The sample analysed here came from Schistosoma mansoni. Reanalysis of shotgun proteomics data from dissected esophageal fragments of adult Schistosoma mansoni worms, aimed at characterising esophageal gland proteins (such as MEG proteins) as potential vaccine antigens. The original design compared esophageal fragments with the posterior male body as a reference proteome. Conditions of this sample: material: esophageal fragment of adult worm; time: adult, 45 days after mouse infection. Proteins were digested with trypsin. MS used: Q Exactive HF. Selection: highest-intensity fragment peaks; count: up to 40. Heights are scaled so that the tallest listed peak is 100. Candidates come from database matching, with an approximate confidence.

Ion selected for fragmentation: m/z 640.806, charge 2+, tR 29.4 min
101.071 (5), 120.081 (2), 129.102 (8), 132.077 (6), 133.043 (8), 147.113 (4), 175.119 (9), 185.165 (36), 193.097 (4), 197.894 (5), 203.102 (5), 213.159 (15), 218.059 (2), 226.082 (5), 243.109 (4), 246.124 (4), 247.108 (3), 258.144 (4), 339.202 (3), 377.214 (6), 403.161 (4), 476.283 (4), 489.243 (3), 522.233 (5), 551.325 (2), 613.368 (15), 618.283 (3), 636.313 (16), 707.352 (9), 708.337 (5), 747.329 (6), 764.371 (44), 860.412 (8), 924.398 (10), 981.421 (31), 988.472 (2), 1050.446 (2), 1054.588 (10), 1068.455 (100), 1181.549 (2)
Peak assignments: 175.119 [y1 +R]; 377.214 [y3 +TT]; 476.283 [y4 +V]; 636.313 [y5 +C[Carbamidomethyl]]; 707.352 [y6 +A]; 764.371 [y7 +G]; 924.398 [y8 +C[Carbamidomethyl]]; 981.421 [y9 +G]; 1068.455 [y10 +S]; 1181.549 [y11 +L]; 213.159 [b2 +VL]; 1050.446 [y10-H2O]; 339.202 [b4-H2O]; 185.165 [a2]; 203.102 [int(TT)]; 218.059 [int(GC[Carbamidomethyl])]; 258.144 [int(LSG)]; 133.043 [Imm-C(cam)]
Best match: VLSGC[Carbamidomethyl]GAC[Carbamidomethyl]VTTR (very high, 99%)
Modifications: carbamidomethylation on C5 and carbamidomethylation on C8
Elemental formula: C50H89N17O18S2
Matched intensity: 73%
Bonds covered: 10 of 11
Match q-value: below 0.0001
Order not shown by the fragments: none